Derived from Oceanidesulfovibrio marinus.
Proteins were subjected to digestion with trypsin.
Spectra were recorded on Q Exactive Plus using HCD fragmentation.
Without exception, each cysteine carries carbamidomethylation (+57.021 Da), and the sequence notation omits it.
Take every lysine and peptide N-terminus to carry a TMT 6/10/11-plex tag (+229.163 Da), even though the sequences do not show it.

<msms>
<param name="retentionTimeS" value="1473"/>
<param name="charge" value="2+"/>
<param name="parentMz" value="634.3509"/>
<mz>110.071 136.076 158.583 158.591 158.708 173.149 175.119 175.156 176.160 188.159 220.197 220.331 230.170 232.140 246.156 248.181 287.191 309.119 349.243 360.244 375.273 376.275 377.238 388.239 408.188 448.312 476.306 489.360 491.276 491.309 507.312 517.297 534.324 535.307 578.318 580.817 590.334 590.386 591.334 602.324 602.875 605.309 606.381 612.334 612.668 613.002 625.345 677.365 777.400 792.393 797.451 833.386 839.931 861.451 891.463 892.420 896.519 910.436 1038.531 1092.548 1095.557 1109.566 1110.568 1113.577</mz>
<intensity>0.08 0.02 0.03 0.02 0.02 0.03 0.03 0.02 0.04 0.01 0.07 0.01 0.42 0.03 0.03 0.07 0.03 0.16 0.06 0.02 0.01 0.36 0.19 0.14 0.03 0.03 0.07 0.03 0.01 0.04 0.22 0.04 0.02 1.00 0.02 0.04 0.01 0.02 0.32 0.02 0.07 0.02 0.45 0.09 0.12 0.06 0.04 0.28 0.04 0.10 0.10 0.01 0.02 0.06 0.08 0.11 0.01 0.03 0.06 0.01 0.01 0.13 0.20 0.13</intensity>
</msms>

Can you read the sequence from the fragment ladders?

The precursor's neutral mass is 1266.687 Da, given m/z 634.3509 and charge 2+.

Starting from water plus a proton (19.018), the y series reads from the C-terminus:
y1 376.275: +357.257 = K(+229.16)
y ion 677.365: +301.090 = possibly D + W (order not shown)
y ion 792.393: +115.028 = D
y ion 891.463: +99.070 = V
The gap from the last y ion to the whole peptide (MH+) is 376.23, which corresponds to F with the terminal +229.16

Reading from the N-terminal end, the b series starts at a proton (1.007):
b1 377.238: +376.231 = F with the terminal +229.16
b2 476.306: +99.068 = V
b3 591.334: +115.028 = D
b ion 777.400: +186.066 = possibly W, or A + D, or E + G (order not shown)
b ion 892.420: +115.020 = D
From the final b ion to the whole peptide (MH+ minus water): 357.26 = K(+229.16)

These singly charged ions give only part of the sequence: FVD<gap 186.066>DK.

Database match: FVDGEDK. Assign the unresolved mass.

GE weighs 186.064, for the gap of 186.066.
Total: 1266.686 Da calculated, 1266.687 Da from the precursor.

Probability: 99%
Fragment annotation: cleaved tag = 230.17, y1 = 376.28, b3 = 591.33, y4 = 677.37, b1 = 377.24, b6 = 892.42, y5 = 792.39, y6 = 891.46, b2 = 476.31, a1 = 349.24, parent-H2O(2+) = 625.35, b5 = 777.40, a2 = 448.31